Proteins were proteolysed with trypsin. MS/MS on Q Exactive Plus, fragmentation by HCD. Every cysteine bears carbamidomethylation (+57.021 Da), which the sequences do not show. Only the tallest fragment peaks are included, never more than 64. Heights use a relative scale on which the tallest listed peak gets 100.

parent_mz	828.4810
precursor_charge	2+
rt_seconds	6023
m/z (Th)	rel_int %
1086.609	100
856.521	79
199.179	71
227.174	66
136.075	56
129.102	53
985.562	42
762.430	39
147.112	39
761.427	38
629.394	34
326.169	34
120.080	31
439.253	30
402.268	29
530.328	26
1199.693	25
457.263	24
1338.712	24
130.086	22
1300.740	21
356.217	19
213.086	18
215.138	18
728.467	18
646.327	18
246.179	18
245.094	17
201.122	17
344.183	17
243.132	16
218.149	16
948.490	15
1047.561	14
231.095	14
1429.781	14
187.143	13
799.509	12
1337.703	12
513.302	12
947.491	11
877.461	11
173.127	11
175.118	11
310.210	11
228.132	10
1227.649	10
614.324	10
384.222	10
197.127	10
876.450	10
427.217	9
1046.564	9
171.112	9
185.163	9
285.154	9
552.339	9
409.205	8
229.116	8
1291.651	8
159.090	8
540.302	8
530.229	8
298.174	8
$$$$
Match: LLETLTEGAVVQGVVK [0.99]
Modified residues: none
Precursor mass error: -1.9 ppm
Bonds covered: 12 of 15
Precursor neutral mass: 1654.947 Da
Residues the ladder does not order: G8-A9, G13-V14
Labelled peaks:
mz,ion
1086.609,y11+
856.521,y9+
199.179,a2+
227.174,b2+
129.102,y1-H2O+
985.562,y10+
147.112,y1+
629.394,y6+
326.169,int LET-H2O
439.253,b4-H2O+
402.268,y4+
530.328,y5+
1199.693,y12+
457.263,b4+
130.086,y1-NH3+
1300.740,y13+
356.217,b3+
213.086,int ET-H2O
215.138,int TL
728.467,y7+
246.179,y2+
344.183,int LET
243.132,int LE
231.095,int ET
1429.781,y14+
187.143,int TL-CO
513.302,y5-NH3+
228.132,int VQ
384.222,int VVQG
197.127,int TL-H2O
171.112,int AV
285.154,int VQG
552.339,b5-H2O+